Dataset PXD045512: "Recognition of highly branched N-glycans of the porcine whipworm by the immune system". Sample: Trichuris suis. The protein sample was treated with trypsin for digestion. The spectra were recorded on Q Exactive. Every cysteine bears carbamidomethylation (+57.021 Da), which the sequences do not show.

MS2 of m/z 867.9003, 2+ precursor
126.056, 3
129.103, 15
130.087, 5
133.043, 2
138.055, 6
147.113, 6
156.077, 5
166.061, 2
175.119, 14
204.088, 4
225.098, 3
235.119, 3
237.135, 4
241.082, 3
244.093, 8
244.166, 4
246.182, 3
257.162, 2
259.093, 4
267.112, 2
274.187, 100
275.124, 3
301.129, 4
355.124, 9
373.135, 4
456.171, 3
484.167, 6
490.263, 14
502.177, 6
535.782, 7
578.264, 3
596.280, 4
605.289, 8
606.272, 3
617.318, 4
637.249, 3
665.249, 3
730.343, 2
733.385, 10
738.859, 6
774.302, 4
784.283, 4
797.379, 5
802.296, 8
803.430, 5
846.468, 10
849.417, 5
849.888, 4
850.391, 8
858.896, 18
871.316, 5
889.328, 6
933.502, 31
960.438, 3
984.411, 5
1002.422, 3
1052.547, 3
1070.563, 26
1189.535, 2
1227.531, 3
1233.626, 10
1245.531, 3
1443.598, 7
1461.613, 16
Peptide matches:
* EENEYHSLKDTDVR | almost certain, 99%
Modified residues: none | Molecular formula: C72H111N21O29 | Calculated monoisotopic mass: 1733.7857 Da | Mass error: +0.2 ppm | Matched intensity: 77% | Bonds covered: 11 of 13 | Neutral mass: 1733.786 Da | Residues the ladder does not order: T11-D12
Peak labels: 175.119 is y1, 225.098 is int HS, 241.082 is b2-H2O, 244.093 is int EN, 257.162 is y2-NH3, 259.093 is b2, 274.187 is y2, 301.129 is int YH, 355.124 is b3-H2O, 373.135 is b3, 484.167 is b4-H2O, 490.263 is y4, 502.177 is b4, 535.782 is y9²⁺, 605.289 is y5, 617.318 is y10²⁺, 637.249 is a5, 665.249 is b5, 730.343 is y12-NH3²⁺, 733.385 is y6, 738.859 is y12²⁺, 774.302 is a6, 784.283 is b6-H2O, 802.296 is b6, 846.468 is y7, 858.896 is prec-H2O²⁺, 871.316 is b7-H2O, 889.328 is b7, 933.502 is y8, 984.411 is b8-H2O, 1002.422 is b8, 1052.547 is y9-H2O, 1070.563 is y9, 1227.531 is b10-H2O, 1233.626 is y10, 1245.531 is b10, 1443.598 is b12-H2O, 1461.613 is b12